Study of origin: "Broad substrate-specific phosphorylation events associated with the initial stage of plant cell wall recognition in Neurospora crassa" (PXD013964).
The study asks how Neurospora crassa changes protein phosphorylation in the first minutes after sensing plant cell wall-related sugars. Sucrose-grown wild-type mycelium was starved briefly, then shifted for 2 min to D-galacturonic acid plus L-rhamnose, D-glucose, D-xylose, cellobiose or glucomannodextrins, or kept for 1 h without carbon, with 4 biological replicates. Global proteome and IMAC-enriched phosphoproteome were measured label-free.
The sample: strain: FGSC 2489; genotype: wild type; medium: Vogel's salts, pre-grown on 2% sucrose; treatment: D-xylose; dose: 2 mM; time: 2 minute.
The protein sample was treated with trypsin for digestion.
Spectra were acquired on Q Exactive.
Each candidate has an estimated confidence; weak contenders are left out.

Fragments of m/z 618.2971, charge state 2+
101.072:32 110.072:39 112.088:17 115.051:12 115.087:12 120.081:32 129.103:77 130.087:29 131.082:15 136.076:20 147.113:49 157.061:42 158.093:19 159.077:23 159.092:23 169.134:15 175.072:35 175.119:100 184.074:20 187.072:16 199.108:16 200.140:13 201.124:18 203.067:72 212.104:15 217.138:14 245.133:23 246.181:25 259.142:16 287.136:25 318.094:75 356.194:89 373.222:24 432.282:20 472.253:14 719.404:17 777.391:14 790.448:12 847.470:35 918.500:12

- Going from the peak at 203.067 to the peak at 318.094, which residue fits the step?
  That is a gap of 115.027, so it matches aspartate (D) (residue mass 115.027).

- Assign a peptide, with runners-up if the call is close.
  SDDAGATWSVVK
Assignment confidence: very strong

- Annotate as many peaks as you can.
  y1-H2O = 129.10, b3 = 318.09, b2 = 203.07, y1 = 147.11, y8 = 847.47, a2 = 175.07, y1-NH3 = 130.09, y2 = 246.18, imm(W) = 159.09, y4 = 432.28, y6 = 719.40, WSVV internal = 472.25, y9 = 918.50, y7 = 790.45